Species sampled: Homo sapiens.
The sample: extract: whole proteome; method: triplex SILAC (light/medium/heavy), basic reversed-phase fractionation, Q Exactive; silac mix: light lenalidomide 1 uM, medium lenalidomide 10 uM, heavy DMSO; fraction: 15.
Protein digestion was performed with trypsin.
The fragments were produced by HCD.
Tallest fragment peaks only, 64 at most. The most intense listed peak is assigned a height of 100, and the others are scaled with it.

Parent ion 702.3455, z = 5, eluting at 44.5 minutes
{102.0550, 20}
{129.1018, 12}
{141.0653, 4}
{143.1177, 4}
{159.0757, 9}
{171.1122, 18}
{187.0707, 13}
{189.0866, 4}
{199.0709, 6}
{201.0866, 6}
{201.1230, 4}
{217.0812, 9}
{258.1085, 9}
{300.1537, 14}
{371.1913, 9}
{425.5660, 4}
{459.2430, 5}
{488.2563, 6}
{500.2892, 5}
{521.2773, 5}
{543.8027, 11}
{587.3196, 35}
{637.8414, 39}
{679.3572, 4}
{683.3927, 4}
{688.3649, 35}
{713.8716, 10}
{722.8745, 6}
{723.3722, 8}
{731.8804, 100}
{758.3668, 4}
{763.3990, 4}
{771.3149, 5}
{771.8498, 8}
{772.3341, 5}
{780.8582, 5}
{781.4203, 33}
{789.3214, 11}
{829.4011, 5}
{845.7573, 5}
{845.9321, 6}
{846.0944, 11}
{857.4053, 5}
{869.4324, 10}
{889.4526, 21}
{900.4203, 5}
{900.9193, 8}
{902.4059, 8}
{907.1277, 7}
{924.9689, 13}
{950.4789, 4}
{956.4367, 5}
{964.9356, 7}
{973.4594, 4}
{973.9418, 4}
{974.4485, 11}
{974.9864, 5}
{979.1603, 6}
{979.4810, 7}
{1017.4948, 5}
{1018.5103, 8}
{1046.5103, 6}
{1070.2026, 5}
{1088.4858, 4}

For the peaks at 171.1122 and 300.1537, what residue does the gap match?
That is a gap of 129.0415, so it matches glutamate (E) (residue mass 129.0426).

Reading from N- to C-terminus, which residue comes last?
Arginine [R].

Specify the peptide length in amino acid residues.
Its length is 35 residues.

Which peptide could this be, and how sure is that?
LGEASDSELADADKASVASEVSTTSSTSKPPTGRR, almost certain, 99%

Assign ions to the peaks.
102.0550 imm. E | 141.0653 int AS-H2O | 143.1177 a(2) | 159.0757 int AS | 171.1122 b(2) | 187.0707 int GE | 189.0866 int ST | 199.0709 int SE-H2O | 201.0866 int EA | 217.0812 int SE | 258.1085 int GEA | 300.1537 b(3) | 371.1913 b(4) | 425.5660 y(12)(3+) | 459.2430 y(13)(3+) | 488.2563 y(14)(3+) | 500.2892 y(9)(2+) | 521.2773 y(15)(3+) | 543.8027 y(10)(2+) | 587.3196 y(11)(2+) | 637.8414 y(12)(2+) | 679.3572 y(13)-H2O(2+) | 683.3927 y(6) | 688.3649 y(13)(2+) | 722.8745 y(14)-H2O(2+) | 723.3722 y(14)-NH3(2+) | 731.8804 y(14)(2+) | 771.3149 b(8)-H2O | 771.8498 b(16)-H2O(2+) | 772.3341 b(16)-NH3(2+) | 780.8582 b(16)(2+) | 781.4203 y(15)(2+) | 789.3214 b(8) | 845.7573 y(25)(3+) | 845.9321 y(16)(2+) | 846.0944 y(25)(3+) isotope | 869.4324 y(26)(3+) | 889.4526 y(17)(2+) | 900.4203 b(19)-H2O(2+) | 900.9193 b(19)-NH3(2+) | 902.4059 b(9) | 907.1277 y(27)(3+) | 924.9689 y(18)(2+) | 964.9356 b(20)-H2O(2+) | 973.4594 b(10) | 973.9418 b(20)(2+) | 979.1603 y(29)(3+) | 1017.4948 y(30)(3+) | 1046.5103 y(31)(3+) | 1070.2026 y(32)(3+) | 1088.4858 b(11)

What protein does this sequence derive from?
Centrosomal protein of 170 kDa (CEP170, Q5SW79), residues 1108 to 1142.

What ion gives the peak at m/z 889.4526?
m/z 889.4526 corresponds to y(17)(2+), i.e. the last 17 residues (SEVSTTSSTSKPPTGRR), charge 2+.

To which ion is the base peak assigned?
The signal at m/z 731.8804 is annotated y(14)(2+): the last 14 residues (STTSSTSKPPTGRR), charge 2+.